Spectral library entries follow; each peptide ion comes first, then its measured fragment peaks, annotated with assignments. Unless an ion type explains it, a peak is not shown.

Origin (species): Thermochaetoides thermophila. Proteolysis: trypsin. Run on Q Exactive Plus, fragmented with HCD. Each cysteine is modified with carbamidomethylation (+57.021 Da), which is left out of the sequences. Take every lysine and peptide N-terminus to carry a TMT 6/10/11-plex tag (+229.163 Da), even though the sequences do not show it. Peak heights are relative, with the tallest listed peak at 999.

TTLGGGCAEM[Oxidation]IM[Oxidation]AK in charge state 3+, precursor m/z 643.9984
230.170 962 whole tag
289.161 422 y(3)-NH3²⁺
376.275 722 y(1)
447.312 976 y(2)
530.349 782 y(3)-CH4SO
545.349 290 b(3)
594.347 999 y(3)
602.372 166 b(4)
622.665 206 parent-CH4SO³⁺
659.390 219 b(5)
707.431 383 y(4)
716.414 524 b(6)
790.471 281 y(5)-CH4SO
848.449 230 a(7)
876.443 885 b(7)
919.491 218 a(8)
947.480 574 b(8)
1076.521 607 b(9)
1223.555 171 b(10)
Confidence: 0.99

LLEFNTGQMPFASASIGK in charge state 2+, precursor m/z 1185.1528
230.169 561 whole tag
315.258 148 a(1)
316.164 55 int. PFA
343.253 406 b(1)
376.274 199 y(1)
428.341 57 a(2)
433.296 497 y(2)
456.336 350 b(2)
546.380 187 y(3)
557.385 98 a(3)
561.264 46 int. PFASAS
585.379 573 b(3)
633.413 234 y(4)
704.450 254 y(5)
732.447 212 b(4)
791.481 291 y(6)
818.496 80 a(5)
845.485 29 y(7)-NH3
846.491 361 b(5)
862.521 152 y(7)
919.545 72 a(6)
929.535 34 b(6)-H2O
930.517 29 b(6)-NH3
947.540 207 b(6)
1004.560 177 b(7)
1009.582 42 y(8)
1088.623 56 y(9)-H2O
1104.622 184 a(8)
1106.638 999 y(9)
1115.597 51 b(8)-NH3
1132.618 647 b(8)
1176.144 119 parent-H2O²⁺
1176.639 348 parent-NH3²⁺
1219.659 60 y(10)-H2O
1235.666 91 a(9)
1237.674 213 y(10)
1246.638 43 b(9)-NH3
1263.654 475 b(9)
1365.737 47 y(11)
1422.757 177 y(12)
1479.782 31 a(11)
1507.786 60 b(11)
1523.804 88 y(13)
1637.850 69 y(14)
1665.849 29 b(13)
Confidence: 0.99

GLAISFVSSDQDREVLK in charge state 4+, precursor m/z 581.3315
120.080 284 Imm-F
207.112 48 int. SF-CO
230.170 37 whole tag
235.107 22 int. SF
372.279 10 a(2)
376.275 83 y(1)
400.275 49 b(2)
437.288 68 y(5)²⁺
443.317 19 a(3)
471.312 267 b(3)
489.361 74 y(2)
550.320 17 y(7)-NH3²⁺
556.401 24 a(4)
558.831 113 y(7)²⁺
584.395 177 b(4)
588.427 25 y(3)
616.345 89 y(8)²⁺
643.432 14 a(5)
653.417 269 b(5)-H2O
659.861 209 y(9)²⁺
671.428 283 b(5)
694.371 46 y(10)-H2O²⁺
703.377 999 y(10)²⁺
717.471 23 y(4)
743.905 26 y(11)-H2O²⁺
752.911 323 y(11)²⁺
790.503 43 a(6)
800.486 71 b(6)-H2O
818.497 195 b(6)
826.445 99 y(12)²⁺
860.957 14 y(13)-H2O²⁺
867.946 26 b(14)²⁺
869.961 85 y(13)²⁺
917.567 13 b(7)
Confidence: 0.99